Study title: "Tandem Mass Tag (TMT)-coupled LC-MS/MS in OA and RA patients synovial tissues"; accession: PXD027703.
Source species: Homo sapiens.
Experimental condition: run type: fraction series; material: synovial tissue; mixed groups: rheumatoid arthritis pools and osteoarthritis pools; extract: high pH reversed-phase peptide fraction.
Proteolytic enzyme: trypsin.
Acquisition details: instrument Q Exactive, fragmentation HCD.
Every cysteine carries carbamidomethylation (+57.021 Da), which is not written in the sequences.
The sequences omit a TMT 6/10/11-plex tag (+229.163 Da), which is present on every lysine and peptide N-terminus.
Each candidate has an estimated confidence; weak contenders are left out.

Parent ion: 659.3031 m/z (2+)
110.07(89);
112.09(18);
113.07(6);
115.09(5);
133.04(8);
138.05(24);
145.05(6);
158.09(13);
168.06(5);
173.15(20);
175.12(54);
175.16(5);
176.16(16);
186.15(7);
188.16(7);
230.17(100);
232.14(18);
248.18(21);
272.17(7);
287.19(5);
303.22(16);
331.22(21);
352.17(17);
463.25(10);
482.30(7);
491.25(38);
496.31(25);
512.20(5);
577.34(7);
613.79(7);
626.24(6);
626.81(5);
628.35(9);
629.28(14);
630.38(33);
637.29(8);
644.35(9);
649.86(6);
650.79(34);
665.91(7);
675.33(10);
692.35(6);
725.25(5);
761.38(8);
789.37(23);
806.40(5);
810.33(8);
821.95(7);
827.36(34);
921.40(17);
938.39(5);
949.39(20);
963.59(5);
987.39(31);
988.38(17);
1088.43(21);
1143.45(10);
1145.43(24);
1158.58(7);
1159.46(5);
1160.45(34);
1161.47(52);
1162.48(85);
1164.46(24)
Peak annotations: y(1)+ +R at 175.12 | y(2)+ +G at 232.14 | y(7)+ at 827.36 | y(8)+ +C at 987.39 | b(1)+ +T at 331.22 | b(2)+ +C at 491.25 | b(4)+ +PS at 675.33 | b(5)+ +N at 789.37 | y(1)-NH3+ at 158.09 | y(3)-NH3+ at 352.17 | y(4)-NH3+ at 512.20 | y(5)-NH3+ at 626.24 | y(7)-NH3+ at 810.33 | a(1)+ at 303.22 | a(2)+ at 463.25 | a(5)+ at 761.38 | p-NH3++ at 650.79 | imm H at 110.07 | imm R-NH3 at 112.09 | imm C(cam) at 133.04 | intact tag at 230.17
Match: TCPSNCHGR (prob. 0.99)
Formula: C48[13C]4H85N18[15N]O17S2; Share of listed intensity explained: 47%; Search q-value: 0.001; Order not shown by the fragments: P3-S4, C6-H7